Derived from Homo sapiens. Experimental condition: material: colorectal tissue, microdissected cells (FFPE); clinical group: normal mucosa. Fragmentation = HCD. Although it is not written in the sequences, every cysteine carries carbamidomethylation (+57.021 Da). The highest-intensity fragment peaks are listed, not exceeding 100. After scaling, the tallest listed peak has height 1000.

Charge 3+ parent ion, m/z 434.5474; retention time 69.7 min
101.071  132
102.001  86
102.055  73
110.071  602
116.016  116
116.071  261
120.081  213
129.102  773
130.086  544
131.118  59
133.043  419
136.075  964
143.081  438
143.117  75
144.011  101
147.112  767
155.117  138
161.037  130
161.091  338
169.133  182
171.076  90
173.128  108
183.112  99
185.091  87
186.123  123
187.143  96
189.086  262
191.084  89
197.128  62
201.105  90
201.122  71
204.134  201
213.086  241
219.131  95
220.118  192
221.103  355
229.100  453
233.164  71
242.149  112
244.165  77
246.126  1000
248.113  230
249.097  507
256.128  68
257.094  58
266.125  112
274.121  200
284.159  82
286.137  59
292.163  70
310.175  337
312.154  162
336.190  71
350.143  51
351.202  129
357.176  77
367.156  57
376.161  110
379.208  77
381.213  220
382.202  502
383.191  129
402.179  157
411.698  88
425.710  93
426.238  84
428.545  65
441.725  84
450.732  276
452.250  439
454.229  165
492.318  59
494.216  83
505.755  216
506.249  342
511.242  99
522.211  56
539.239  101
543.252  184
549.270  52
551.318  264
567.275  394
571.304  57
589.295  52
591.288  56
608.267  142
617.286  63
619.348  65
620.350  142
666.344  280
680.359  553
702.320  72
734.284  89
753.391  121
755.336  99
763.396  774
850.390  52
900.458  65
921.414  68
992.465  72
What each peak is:
147.112: y1 +K
310.175: y2 +Y
381.213: y3 +A
452.250: y4 +A
551.318: y5 +V
666.344: y6 +D
763.396: y7 +P
382.202: y7++
900.458: y8 +H
450.732: y8++
571.304: y10++ +LQ
274.121: b2 +CL
402.179: b3 +Q
539.239: b4 +H
376.161: b6++ +PD
850.390: b7 +V
921.414: b8 +A
992.465: b9 +A
129.102: y1-H2O
130.086: y1-NH3
292.163: y2-H2O
441.725: y8-H2O++
505.755: y9-H2O++
506.249: y9-NH3++
522.211: b4-NH3
734.284: b6-NH3
367.156: b6-H2O++
133.043: a1
246.126: a2
511.242: a4
428.545: precursor-H2O+++
143.081: AA internal
185.091: PD-CO internal
213.086: PD internal
242.149: LQ internal
266.125: QH internal
286.137: DVA internal
312.154: PDV internal
350.143: HPD internal
357.176: DVAA internal
379.208: LQH internal
383.191: PDVA internal
454.229: PDVAA internal
101.071: imm. Q
110.071: imm. H
136.075: imm. Y
Match: CLQHPDVAAYK, confident
Modifications: only the fixed ones; Calculated mass: 1300.6234 Da; Precursor mass error: -2.3 ppm; Cleavages seen: 10 of 10; Organism: Homo sapiens; Neutral mass: 1300.620 Da; Residues whose order the peaks leave open: none